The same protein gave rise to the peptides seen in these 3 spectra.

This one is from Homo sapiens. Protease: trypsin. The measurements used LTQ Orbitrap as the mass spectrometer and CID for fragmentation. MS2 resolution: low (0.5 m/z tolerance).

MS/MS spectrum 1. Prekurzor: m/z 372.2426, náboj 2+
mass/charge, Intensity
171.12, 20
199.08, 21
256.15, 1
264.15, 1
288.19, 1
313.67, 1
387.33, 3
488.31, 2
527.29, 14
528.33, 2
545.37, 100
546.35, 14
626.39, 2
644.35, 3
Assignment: VVGTVLR, 99%
Fragment matches:
y5+: 545.37
b2+: 199.08
a2+: 171.12
y5-H2O+: 527.29
y5+ isotope: 546.35
y3+: 387.33
y6+: 644.35
y6-H2O+: 626.39
y4+: 488.31
y2+: 288.19
b3+: 256.15

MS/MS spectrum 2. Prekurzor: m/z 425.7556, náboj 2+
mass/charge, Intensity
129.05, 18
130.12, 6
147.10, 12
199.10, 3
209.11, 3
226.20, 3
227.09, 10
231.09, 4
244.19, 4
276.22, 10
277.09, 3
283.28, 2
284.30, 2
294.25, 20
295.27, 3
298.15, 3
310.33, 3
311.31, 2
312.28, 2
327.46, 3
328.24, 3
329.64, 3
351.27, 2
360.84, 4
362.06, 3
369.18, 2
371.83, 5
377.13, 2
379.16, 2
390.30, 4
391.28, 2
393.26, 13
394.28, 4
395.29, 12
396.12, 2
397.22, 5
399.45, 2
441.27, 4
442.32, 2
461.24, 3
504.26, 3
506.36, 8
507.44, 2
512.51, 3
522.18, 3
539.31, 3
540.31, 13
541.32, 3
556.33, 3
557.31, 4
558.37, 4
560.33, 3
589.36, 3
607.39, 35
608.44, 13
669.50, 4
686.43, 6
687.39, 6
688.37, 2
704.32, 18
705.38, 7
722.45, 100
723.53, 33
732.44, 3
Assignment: KDTIVFK, 99%
Fragment matches:
y6+: 722.45
y5+: 607.39
y6+ isotope: 723.53
y2+: 294.25
b6+: 704.32
y1-H2O+: 129.05
y3+: 393.26
y5+ isotope: 608.44
b5-NH3+: 540.31
y1+: 147.10
y2-H2O+: 276.22
b2-NH3+: 227.09
y4+: 506.36
b6-NH3+: 687.39
b6-H2O+: 686.43
b4-NH3+: 441.27
y3+ isotope: 394.28
b2+: 244.19
b5+: 557.31
b3-NH3+: 328.24
b2-H2O+: 226.20
b5-H2O+: 539.31
y5-H2O+: 589.36
b5-NH3+ isotope: 541.32
b6-NH3+ isotope: 688.37
y4+ isotope: 507.44

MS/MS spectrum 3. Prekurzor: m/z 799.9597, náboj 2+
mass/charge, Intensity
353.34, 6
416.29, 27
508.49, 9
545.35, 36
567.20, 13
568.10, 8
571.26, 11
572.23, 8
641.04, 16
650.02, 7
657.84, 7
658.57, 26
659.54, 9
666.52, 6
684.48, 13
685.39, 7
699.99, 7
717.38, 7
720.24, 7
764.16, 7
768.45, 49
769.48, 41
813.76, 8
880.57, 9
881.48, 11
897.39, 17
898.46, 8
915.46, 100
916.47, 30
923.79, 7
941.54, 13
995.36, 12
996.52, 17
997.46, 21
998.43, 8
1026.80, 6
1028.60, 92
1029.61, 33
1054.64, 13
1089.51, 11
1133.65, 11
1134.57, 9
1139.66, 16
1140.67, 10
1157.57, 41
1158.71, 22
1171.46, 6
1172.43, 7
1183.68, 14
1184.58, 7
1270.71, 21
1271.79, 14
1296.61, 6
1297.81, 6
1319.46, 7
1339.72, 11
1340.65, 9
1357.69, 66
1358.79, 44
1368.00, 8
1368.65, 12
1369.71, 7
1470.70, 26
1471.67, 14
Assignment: KLSLEIEQLELQR, 99%
Fragment matches:
y7+: 915.46
y8+: 1028.60
y11+: 1357.69
y11+ isotope: 1358.79
y9+: 1157.57
y4+: 545.35
y8+ isotope: 1029.61
y7+ isotope: 916.47
y3+: 416.29
y12+: 1470.70
y9+ isotope: 1158.71
y10+: 1270.71
y9-H2O+: 1139.66
b10+: 1183.68
y12+ isotope: 1471.67
y10+ isotope: 1271.79
b9+: 1054.64
b8+: 941.54
b6+: 684.48
b5+: 571.26
y11-H2O+: 1339.72
y9-H2O+ isotope: 1140.67
y11-H2O+ isotope: 1340.65
b10+ isotope: 1184.58
b6+ isotope: 685.39
b11+: 1296.61
b11+ isotope: 1297.81
b6-H2O+: 666.52

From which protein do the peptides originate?
C4b-binding protein alpha chain (C4BPA, P04003).

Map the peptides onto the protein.
KDTIVFK (260-266), VVGTVLR (323-329), KLSLEIEQLELQR (573-585).

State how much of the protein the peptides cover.
Together they cover 27 out of 597 residues (5%).